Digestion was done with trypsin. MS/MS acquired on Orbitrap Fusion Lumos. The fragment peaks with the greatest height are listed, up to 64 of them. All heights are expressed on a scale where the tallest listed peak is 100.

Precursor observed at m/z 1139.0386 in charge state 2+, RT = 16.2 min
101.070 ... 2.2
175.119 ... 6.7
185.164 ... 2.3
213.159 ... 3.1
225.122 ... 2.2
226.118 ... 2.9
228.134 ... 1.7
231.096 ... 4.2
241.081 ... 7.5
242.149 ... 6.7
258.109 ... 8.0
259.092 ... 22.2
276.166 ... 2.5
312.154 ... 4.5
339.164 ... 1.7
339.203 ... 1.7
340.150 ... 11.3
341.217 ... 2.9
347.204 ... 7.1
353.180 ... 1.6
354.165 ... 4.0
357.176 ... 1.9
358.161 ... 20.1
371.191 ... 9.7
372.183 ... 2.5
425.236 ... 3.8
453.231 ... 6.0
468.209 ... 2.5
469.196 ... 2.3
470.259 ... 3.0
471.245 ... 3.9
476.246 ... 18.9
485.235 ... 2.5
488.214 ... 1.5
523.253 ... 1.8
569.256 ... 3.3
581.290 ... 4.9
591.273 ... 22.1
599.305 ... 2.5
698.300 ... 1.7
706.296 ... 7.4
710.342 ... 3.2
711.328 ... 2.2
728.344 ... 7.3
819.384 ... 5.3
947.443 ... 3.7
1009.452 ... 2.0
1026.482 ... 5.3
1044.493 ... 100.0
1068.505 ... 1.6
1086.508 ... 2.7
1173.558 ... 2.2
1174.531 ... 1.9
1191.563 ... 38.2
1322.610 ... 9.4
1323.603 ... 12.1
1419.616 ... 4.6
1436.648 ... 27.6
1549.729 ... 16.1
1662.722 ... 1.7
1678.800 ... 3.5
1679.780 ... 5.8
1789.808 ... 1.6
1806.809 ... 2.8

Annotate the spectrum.
y1 +R 175.12; y2 +T 276.17; y3 +A 347.20; y4 +E 476.25; y5 +D 591.27; y6 +D 706.30; y7 +L 819.38; y8 +Q 947.44; y9 +P 1044.49; y10 +F 1191.56; y11 +M 1322.61; y12 +N 1436.65; y13 +L 1549.73; b2 +EE 259.09; b3 +V 358.16; b4 +L 471.25; b5 +Q 599.31; b6 +E 728.34; b9 +LNM 1086.51; y9-H2O 1026.48; y10-H2O 1173.56; y10-NH3 1174.53; y12-NH3 1419.62; y15-NH3 1789.81; b2-H2O 241.08; b3-H2O 340.15; b4-H2O 453.23; b5-H2O 581.29; b6-H2O 710.34; b9-H2O 1068.51; a2 231.10; internal VL-CO 185.16; internal VL 213.16; internal PQ 226.12; internal LN 228.13; internal LQ 242.15; internal QE 258.11; internal ELN-H2O 339.16; internal PQL 339.20; internal VLQ 341.22; internal LQE-H2O 353.18; internal ELN 357.18; internal LQE 371.19; internal EVLQ 470.26; internal QELN 485.24; internal ELNM 488.21; internal PQLDD 569.26; internal PQLDDE 698.30; imm(Q) 101.07; y11 13C 1323.60

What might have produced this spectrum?
EEVLQELNMFPQLDDEATR (0.99)

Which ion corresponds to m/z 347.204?
The identity of the m/z 347.204 peak is y3: the last 3 residues (ATR), charge 1+.